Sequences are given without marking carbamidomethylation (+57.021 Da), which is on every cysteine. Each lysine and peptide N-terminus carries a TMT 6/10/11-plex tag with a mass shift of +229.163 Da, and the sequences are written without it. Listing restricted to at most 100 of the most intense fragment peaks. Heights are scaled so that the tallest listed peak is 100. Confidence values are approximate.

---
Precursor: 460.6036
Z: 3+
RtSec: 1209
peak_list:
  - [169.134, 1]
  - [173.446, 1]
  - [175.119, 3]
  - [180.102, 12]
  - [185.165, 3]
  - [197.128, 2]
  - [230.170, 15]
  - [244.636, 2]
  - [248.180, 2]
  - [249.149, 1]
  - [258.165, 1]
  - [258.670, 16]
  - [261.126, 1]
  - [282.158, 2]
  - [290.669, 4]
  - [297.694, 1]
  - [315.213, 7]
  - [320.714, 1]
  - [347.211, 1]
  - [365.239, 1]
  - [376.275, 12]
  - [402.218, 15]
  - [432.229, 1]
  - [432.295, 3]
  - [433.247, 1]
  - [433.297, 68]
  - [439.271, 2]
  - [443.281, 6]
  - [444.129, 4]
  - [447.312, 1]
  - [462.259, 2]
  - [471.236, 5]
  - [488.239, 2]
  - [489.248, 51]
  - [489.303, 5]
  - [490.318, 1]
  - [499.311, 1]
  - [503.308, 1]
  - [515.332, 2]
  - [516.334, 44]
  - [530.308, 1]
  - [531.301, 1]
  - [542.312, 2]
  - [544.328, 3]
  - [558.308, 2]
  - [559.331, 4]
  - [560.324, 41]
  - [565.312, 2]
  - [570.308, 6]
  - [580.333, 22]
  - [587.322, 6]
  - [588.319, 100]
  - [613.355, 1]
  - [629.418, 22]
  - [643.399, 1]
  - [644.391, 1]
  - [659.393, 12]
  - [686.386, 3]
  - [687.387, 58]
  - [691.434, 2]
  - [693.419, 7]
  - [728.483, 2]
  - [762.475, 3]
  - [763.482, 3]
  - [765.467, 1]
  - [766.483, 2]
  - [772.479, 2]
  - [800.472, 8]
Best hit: GDSVVLM[Oxidation]GK
How sure: secure, 99%
Next best: none close
Precursor mass error: -0.4 ppm; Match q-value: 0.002; Measured neutral mass: 1378.789 Da; Order taken from the database: G1-D2
Fragment matches:
376.275  y1 +K
433.297  y2 +G
580.333  y3 +M[Oxidation]
290.669  y3++
693.419  y4 +L
347.211  y4++
402.218  b2 +GD
489.248  b3 +S
588.319  b4 +V
687.387  b5 +V
800.472  b6 +L
516.334  y3-CH4SO
258.670  y3-CH4SO++
282.158  y3-NH3++
629.418  y4-CH4SO
315.213  y4-CH4SO++
728.483  y5-CH4SO
471.236  b3-H2O
570.308  b4-H2O
560.324  a4
659.393  a5
772.479  a6
439.271  parent-CH4SO+++
261.126  int(LM[Oxidation])
230.170  cleaved tag

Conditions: The sample analysed here came from Arabidopsis thaliana. Liquid nitrogen grinding, urea lysis, TCA precipitation, trypsin digestion, TMT 6-plex labelling, high pH RP-HPLC into 18 fractions, nanoLC-MS/MS on Q Exactive with EASY-nLC 1000. Conditions of this sample: material: seedling. Peptides were generated by digestion with trypsin. The measurements used Q Exactive as the mass spectrometer and HCD for fragmentation.